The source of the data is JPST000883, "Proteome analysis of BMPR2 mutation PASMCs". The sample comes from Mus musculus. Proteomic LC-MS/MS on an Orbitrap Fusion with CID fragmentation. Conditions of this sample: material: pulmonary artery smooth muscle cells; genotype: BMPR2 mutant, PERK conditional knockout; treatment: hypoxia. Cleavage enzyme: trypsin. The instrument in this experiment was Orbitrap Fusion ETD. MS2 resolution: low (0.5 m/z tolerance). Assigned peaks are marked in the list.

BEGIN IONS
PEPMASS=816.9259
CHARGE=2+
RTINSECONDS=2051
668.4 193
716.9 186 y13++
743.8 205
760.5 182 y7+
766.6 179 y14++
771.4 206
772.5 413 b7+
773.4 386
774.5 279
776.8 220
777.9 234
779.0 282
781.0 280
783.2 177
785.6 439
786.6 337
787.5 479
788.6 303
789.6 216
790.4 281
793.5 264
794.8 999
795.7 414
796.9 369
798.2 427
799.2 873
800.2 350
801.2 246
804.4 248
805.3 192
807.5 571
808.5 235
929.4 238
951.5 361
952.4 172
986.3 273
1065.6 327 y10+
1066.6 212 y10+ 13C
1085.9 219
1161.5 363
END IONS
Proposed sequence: TVMVHGFTLGEKGEK [99%]
PTMs: none | Bonds covered: 5 of 14 | Source protein: Isoleucine--tRNA ligase, mitochondrial (Iars2, Q8BIJ6) | Protein positions: 650-664 | Species: Mus musculus | Neutral mass: 1631.837 Da | Stretches of unproven order: M3-H5, G6-F7, L9-K15